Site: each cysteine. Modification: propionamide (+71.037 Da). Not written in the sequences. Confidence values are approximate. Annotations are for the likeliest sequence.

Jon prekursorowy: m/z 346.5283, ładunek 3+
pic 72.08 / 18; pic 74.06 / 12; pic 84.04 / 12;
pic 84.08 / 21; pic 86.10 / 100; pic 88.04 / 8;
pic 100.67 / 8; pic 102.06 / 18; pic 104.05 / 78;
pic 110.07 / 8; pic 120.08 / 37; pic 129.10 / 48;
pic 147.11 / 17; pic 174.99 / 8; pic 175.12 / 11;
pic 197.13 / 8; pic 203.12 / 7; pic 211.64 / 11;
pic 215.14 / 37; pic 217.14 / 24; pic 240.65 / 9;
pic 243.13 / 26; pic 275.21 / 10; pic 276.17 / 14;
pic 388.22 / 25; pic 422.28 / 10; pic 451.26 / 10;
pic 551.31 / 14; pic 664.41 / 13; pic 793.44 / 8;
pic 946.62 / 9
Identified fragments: y1 +K at 147.11, y1(2+) at 74.06, y2 +K at 275.21, y3 +F at 422.28, y3(2+) at 211.64, y4 +E at 551.31, y5 +I at 664.41, y6 +E at 793.44, y1-18 at 129.10, y6-18(2+) at 388.22, a2 at 217.14, LE-28 internal at 215.14, LE internal at 243.13, FK internal at 276.17, imm(E-18) at 84.04, imm(K-17) at 84.08, imm(L/I) at 86.10, imm(E) at 102.06, imm(M) at 104.05, imm(F) at 120.08
Best hit: MLEIEFKK
Posterior probability: 99%
Modifications: none; Molecular formula: C48H80N10O13S; Precursor error: +0.4 ppm; Intensity explained: 84%; Protein: Argininosuccinate synthase (ASS1, P14568); Protein positions: 222-229

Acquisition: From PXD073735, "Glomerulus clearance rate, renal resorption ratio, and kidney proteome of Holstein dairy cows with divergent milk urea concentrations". Species: Bos taurus. The proteins had been digested by trypsin. Analysis was carried out on Q Exactive HF.